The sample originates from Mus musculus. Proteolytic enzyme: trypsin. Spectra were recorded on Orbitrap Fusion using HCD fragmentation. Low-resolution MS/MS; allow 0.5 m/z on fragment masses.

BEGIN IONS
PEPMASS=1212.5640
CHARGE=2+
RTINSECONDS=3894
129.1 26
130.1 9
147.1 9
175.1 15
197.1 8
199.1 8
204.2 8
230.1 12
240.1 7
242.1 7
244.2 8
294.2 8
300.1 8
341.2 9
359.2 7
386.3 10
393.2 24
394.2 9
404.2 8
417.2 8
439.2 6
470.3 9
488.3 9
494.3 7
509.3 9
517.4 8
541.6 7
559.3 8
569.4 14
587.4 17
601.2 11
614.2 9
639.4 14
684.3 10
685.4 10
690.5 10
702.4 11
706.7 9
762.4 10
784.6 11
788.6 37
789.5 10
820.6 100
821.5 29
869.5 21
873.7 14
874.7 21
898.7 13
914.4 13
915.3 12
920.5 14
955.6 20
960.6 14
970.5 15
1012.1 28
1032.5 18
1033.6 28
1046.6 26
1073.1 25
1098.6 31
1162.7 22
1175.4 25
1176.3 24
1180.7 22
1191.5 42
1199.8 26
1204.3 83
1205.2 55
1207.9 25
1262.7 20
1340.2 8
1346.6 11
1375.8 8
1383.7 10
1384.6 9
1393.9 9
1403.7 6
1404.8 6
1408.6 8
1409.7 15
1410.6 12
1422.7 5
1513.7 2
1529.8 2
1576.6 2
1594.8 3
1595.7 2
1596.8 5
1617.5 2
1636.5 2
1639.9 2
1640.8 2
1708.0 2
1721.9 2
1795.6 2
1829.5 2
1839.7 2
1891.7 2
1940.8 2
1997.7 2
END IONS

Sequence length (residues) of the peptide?
It contains 19 residues.

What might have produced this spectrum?
TKEEVNEWFTKYTEMDFAR 0.99

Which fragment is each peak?
y16^2 1033.6
y3 393.2
y7 869.5
y8 1032.5
b5 587.4
y1 175.1
b5-H2O 569.4
y5 639.4
b2 230.1
b6-NH3 684.3
b4-H2O 470.3
y3 13C 394.2
b4 488.3
b3-H2O 341.2
a5 559.3
b11-NH3 1375.8
y11 1408.6
b3 359.2
y12 1594.8
y12-H2O 1576.6
y12 13C 1595.7
b13-NH3 1639.9

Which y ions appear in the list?
y1, y3, y5, y7, y8, y11, y12 and y16.